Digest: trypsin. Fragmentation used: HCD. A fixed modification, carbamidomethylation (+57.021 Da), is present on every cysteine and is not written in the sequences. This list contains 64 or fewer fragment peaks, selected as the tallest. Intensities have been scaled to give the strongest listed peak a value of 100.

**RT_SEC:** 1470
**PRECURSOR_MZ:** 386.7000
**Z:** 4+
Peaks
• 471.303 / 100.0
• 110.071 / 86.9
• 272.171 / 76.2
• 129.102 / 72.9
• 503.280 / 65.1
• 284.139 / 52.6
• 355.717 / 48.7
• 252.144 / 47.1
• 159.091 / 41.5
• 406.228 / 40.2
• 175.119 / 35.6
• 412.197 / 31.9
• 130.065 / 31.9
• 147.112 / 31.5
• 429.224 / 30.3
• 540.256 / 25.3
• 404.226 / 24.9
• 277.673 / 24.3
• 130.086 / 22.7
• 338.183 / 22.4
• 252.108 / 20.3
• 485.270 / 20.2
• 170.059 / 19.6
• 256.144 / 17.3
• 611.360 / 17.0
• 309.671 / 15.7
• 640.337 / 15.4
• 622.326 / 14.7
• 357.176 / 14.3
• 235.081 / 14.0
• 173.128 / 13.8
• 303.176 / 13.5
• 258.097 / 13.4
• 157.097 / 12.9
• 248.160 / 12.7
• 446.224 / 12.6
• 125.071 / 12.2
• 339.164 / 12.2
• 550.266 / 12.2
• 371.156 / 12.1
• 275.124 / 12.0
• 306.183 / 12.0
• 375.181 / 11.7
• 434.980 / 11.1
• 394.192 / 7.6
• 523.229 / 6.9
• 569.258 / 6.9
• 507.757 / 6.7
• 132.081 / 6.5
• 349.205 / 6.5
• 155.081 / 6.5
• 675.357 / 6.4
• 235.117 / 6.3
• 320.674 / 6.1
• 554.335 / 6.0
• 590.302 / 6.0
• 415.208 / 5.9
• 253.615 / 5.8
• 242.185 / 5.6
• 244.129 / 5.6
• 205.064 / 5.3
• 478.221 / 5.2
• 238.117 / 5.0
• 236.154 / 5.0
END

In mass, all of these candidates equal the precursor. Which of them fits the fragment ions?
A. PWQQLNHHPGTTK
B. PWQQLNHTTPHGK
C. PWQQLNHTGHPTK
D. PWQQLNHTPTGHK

A, peptide PWQQLNHHPGTTK.

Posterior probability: 0.99
Annotated peaks:
m/z 110.071: imm. H
m/z 129.102: y(1)-H2O
m/z 130.086: y(1)-NH3
m/z 147.112: y(1)
m/z 155.081: internal PG
m/z 159.091: imm. W
m/z 235.117: internal HP
m/z 248.160: y(2)
m/z 252.108: internal NH
m/z 252.144: y(5) 2+
m/z 256.144: a(2)
m/z 275.124: internal HH
m/z 284.139: b(2)
m/z 320.674: y(6) 2+
m/z 349.205: y(3)
m/z 357.176: internal PGTT
m/z 406.228: y(4)
m/z 412.197: b(3)
m/z 446.224: y(8) 2+
m/z 485.270: y(5)-H2O
m/z 503.280: y(5)
m/z 523.229: b(4)-NH3
m/z 540.256: b(4)
m/z 622.326: y(6)-H2O
m/z 640.337: y(6)